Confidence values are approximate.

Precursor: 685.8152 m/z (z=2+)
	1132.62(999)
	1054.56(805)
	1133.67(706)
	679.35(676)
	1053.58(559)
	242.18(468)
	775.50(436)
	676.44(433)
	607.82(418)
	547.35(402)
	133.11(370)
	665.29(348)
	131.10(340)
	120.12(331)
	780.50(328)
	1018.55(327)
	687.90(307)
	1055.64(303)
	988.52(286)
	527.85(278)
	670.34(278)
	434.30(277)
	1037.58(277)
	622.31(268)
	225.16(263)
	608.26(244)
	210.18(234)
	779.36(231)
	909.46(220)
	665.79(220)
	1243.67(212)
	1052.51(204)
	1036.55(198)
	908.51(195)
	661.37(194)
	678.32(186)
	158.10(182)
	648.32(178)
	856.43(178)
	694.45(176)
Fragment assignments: y6 = 694.45 | y9 = 1052.51 | y1-NH3 = 158.10 | y11-H2O^2 = 648.32 | a2 = 131.10 | imm(F) = 120.12
Rank 1: GTC[Carbamidomethyl]PTC[Carbamidomethyl]STAIFR (high, 90%)
Elemental formula: C56H91N17O19S2
Monoisotopic mass: 1369.6119 Da
Matched intensity: 10%
Bond coverage: 2 of 11
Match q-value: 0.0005
Protein: DUF5679 domain-containing protein (Nmar_0733, A9A4E0)
Organism: Nitrosopumilus maritimus
Order not shown by the fragments: G1-C3, P4-C6, S7-R12

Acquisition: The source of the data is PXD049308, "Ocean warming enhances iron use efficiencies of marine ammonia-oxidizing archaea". Species of origin: Nitrosopumilus maritimus SCM1. Recorded for this sample: strain: SCM1; material: whole cells; medium: trace metal clean medium with 1 mM ammonia. Protease for the digest: trypsin. These spectra were measured on Orbitrap Fusion. Low-resolution MS/MS; allow 0.5 m/z on fragment masses.